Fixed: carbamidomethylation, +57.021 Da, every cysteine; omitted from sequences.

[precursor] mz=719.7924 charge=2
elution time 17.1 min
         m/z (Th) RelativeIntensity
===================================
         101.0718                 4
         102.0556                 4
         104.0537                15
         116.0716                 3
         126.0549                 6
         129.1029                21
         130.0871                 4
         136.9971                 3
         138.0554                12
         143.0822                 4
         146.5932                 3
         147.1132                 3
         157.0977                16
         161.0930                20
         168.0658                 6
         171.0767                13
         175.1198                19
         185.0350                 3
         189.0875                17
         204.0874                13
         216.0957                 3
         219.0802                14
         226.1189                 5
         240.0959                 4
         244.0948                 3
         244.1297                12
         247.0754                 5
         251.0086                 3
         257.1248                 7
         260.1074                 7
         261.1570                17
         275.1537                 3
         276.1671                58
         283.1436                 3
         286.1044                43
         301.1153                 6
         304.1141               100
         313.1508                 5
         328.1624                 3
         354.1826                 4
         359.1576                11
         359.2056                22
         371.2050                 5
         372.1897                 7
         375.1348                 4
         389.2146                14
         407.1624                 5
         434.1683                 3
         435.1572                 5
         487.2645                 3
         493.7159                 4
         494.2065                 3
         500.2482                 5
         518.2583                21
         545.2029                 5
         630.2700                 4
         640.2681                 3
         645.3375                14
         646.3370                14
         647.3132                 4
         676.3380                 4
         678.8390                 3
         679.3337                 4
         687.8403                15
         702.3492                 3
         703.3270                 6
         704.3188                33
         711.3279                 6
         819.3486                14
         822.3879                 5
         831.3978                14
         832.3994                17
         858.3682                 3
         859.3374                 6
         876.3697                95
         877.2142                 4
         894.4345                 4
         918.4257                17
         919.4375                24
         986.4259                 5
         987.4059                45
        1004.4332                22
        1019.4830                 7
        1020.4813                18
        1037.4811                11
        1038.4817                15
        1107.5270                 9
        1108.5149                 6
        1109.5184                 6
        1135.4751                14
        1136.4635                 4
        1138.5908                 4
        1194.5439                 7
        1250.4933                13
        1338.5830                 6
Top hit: TSDMQGDGEEQNK 99%
Monoisotopic mass: 1437.5678 Da; Error: +1.7 ppm; Explained intensity: 57%; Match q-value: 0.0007; From protein: 14-3-3 protein epsilon (Ywhae, P62259); Location: 232-244; Precursor neutral mass: 1437.570 Da; Order taken from the database: T1-S2, G8-E9
Assignments:
ion	m/z
immonium Q	101.0718
immonium E	102.0556
immonium M	104.0537
y1-H2O+	129.1029
y1-NH3+	130.0871
y1+	147.1132
a2+	161.0930
b2-H2O+	171.0767
b2+	189.0875
DM-CO internal	219.0802
y2-NH3+	244.1297
DM internal	247.0754
MQ internal	260.1074
y2+	261.1570
b3-H2O+	286.1044
QGD internal	301.1153
b3+	304.1141
y3-H2O+	371.2050
y3-NH3+	372.1897
DMQ internal	375.1348
y3+	389.2146
a4+	407.1624
b4+	435.1572
y9-H2O++	493.7159
y9-NH3++	494.2065
y4-H2O+	500.2482
y4+	518.2583
b5-H2O+	545.2029
y5-NH3+	630.2700
y6+	704.3188
y7+	819.3486
y8-H2O+	858.3682
y8-NH3+	859.3374
y8+	876.3697
y9-H2O+	986.4259
y9-NH3+	987.4059
y9+	1004.4332
y10+	1135.4751
y11+	1250.4933

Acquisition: Material from Mus musculus was analysed. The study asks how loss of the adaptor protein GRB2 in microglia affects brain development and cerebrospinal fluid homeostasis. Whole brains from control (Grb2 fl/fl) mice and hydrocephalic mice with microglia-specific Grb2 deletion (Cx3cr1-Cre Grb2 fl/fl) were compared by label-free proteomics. Sample conditions: material: whole brain; genotype: wild type (Grb2 fl/fl control). Cleaved with trypsin. For these measurements the instrument was Q Exactive Plus and fragmentation was done by HCD.